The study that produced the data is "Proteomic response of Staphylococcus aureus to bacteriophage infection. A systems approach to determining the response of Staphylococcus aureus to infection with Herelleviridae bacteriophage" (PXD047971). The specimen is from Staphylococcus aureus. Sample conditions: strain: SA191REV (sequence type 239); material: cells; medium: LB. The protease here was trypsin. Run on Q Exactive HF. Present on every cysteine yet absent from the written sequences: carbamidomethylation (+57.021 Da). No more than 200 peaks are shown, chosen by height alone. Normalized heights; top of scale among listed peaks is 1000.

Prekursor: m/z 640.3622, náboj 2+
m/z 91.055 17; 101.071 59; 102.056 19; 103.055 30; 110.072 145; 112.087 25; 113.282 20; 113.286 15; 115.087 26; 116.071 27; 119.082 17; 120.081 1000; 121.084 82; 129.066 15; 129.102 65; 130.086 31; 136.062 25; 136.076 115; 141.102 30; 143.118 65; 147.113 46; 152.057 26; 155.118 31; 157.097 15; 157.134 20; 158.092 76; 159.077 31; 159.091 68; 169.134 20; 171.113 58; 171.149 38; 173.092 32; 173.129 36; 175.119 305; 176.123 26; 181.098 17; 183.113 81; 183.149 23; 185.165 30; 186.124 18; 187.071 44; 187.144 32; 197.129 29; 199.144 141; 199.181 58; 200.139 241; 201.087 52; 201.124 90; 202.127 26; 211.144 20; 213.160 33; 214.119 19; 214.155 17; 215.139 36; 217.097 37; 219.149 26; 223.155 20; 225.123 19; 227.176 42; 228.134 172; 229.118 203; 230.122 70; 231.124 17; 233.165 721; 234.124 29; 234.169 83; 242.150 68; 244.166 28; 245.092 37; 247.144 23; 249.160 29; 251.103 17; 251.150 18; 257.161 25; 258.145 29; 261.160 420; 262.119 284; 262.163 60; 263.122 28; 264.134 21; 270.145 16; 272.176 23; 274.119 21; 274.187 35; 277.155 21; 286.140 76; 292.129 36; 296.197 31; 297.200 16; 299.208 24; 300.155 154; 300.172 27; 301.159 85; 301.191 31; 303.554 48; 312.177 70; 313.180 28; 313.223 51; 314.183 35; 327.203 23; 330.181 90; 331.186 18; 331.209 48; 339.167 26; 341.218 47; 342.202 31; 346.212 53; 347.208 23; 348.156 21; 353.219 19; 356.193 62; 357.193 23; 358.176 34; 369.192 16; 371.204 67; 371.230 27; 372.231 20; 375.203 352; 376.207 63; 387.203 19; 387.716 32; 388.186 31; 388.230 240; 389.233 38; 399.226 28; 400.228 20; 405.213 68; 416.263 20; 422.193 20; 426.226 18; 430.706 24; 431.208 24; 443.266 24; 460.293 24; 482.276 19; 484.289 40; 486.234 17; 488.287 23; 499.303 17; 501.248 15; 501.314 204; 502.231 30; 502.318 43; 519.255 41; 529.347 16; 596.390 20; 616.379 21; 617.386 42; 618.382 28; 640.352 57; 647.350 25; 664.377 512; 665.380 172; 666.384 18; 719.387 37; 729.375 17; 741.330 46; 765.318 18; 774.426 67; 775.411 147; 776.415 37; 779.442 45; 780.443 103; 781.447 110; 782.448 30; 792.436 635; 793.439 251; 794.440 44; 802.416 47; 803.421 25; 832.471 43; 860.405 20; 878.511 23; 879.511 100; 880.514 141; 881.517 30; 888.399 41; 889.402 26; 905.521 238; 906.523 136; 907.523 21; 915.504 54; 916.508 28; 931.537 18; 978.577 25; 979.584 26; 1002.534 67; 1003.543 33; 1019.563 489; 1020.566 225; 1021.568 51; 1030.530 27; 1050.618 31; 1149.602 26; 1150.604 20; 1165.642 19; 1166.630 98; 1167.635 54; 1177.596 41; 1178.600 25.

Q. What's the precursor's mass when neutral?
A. 1278.710 Da, i.e. (m/z − 1.00728) × 2.

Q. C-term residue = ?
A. Arginine, i.e. R.

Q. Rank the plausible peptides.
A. IFNIQYLGGVR
Confidence: 0.99

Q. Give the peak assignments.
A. Imm-Q (101.07) | Imm-R-NH3 (112.09) | Imm-F (120.08) | Imm-F isotope (121.08) | internal GV-CO (129.10) | Imm-Y (136.08) | internal LG-CO (143.12) | internal GV (157.10) | y1-NH3 (158.09) | internal LG (171.11) | y1 (175.12) | y1 isotope (176.12) | internal NI-CO (200.14) | internal GGV (214.12) | internal IQ-CO (214.16) | internal NI (228.13) | a2 (233.17) | internal FN-CO (234.12) | a2 isotope (234.17) | internal IQ (242.15) | internal YL-CO (249.16) | y2-NH3 (257.16) | b2 (261.16) | internal FN (262.12) | b2 isotope (262.16) | internal FN isotope (263.12) | internal QY-CO (264.13) | y2 (274.19) | internal YL (277.16) | internal QY (292.13) | y3-NH3 (314.18) | internal LGGV (327.20) | y3 (331.21) | a3 (347.21) | internal NIQ (356.19) | internal NIQ isotope (357.19) | b3-NH3 (358.18) | y4-NH3 (371.20) | b3 (375.20) | b3 isotope (376.21) | y4 (388.23) | y4 isotope (389.23) | internal IQY (405.21) | a4 (460.29) | y5-NH3 (484.29) | b4 (488.29) | y5 (501.31) | y5 isotope (502.32) | internal NIQY (519.26) | y6-NH3 (647.35) | y6 (664.38) | y6 isotope (665.38) | y6 2nd isotope (666.38) | y7-NH3 (775.41) | y7-NH3 isotope (776.42) | y7 (792.44) | y7 isotope (793.44) | y7 2nd isotope (794.44) | y8 (905.52) | y8 isotope (906.52) | y8 2nd isotope (907.52) | y9-NH3 (1002.53) | y9-NH3 isotope (1003.54) | y9 (1019.56) | y9 isotope (1020.57) | y9 2nd isotope (1021.57) | y10-NH3 (1149.60) | y10-NH3 isotope (1150.60) | y10 (1166.63) | y10 isotope (1167.64)
Probable co-eluting peptide: LDAVVYSLGLAR, charge 2, m/z 638.87; its peaks: b2 (229.12) | b3 (300.16) | b4 (399.23) | y4 (416.26) | y5 (529.35) | y6 (616.38) | y7 (779.44) | y8 (878.51)